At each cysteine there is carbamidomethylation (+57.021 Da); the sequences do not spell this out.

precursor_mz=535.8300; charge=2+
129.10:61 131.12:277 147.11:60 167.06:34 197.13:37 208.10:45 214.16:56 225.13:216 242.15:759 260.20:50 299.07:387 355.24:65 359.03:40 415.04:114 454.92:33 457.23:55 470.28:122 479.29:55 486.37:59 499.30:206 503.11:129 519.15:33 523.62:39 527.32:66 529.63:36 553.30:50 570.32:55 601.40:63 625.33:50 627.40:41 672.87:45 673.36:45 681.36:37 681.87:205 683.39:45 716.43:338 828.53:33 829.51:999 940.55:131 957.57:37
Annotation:
mz,ion
147.11,y1+ +K
260.20,y2+ +I
486.37,y4+ +LL
601.40,y5+ +D
716.43,y6+ +N[+0.9840]
829.51,y7+ +L
957.57,y8+ +Q
479.29,y8++
242.15,b2+ +LQ
355.24,b3+ +L
129.10,y1-H2O+
940.55,y8-NH3+
470.28,y8-H2O++
225.13,b2-NH3+
214.16,a2+
527.32,precursor-NH3++
457.23,internal LN[+0.9840]DL
Plausible peptides:
1) LQLN[+0.9840]DLLIK [very strong, 99%]
Mass error: +6.7 ppm
Matched intensity: 61%
Bonds covered: 7 of 8
Species: Homo sapiens
Residues whose order the peaks leave open: none

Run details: The sample was obtained from Homo sapiens. The proteins were cleaved with trypsin. The spectra were recorded with HCD fragmentation.